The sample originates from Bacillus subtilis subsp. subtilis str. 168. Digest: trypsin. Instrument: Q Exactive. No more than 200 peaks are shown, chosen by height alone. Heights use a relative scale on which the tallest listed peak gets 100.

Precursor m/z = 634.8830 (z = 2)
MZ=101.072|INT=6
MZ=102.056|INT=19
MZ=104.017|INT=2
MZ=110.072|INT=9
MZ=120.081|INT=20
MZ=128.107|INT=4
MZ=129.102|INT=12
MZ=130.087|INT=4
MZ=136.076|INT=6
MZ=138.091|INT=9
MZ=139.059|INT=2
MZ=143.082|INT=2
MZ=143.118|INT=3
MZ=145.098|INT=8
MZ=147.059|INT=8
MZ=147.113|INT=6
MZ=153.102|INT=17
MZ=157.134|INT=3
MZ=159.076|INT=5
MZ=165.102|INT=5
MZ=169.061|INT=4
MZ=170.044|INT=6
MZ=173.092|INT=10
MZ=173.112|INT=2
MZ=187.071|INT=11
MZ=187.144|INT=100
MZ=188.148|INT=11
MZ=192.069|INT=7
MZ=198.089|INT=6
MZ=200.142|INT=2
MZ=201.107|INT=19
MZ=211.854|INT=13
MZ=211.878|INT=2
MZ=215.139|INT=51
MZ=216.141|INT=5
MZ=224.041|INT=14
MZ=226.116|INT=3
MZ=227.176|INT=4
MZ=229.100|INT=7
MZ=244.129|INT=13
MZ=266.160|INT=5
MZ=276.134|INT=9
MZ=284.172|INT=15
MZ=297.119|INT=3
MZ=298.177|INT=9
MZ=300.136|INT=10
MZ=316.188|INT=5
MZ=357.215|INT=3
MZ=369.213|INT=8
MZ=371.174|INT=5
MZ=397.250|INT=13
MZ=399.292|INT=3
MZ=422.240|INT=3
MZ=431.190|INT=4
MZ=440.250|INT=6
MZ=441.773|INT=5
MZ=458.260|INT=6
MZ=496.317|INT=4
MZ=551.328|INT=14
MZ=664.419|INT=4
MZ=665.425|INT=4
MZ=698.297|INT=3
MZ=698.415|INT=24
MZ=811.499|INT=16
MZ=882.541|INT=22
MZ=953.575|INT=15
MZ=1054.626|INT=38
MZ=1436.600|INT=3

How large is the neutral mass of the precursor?
Evaluating 2 × (m/z − 1.00728) gives 1267.751 Da.

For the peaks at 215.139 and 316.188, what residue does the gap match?
The match is threonine (T): gap 101.049, residue mass 101.048.

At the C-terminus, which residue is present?
Lysine, symbol K.

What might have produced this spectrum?
TLTAAITTVLHK, probability 99%

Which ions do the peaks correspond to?
y1 at 147.113, y2 at 284.172, y3 at 397.250, y4 at 496.317, y6 at 698.415, y7 at 811.499, y8 at 882.541, y8(2+) at 441.773, y9 at 953.575, y10 at 1054.626, b2 at 215.139, b3 at 316.188, b5 at 458.260, y1-H2O at 129.102, y1-NH3 at 130.087, y2-H2O at 266.160, b3-H2O at 298.177, b4-H2O at 369.213, b5-H2O at 440.250, a2 at 187.144, internal-AA at 143.082, internal-TA-CO at 145.098, internal-TA at 173.092, internal-TAA-H2O at 226.116, internal-TAA at 244.129, internal-LTAA at 357.215, imm H at 110.072, a2 isotope at 188.148, b2 isotope at 216.141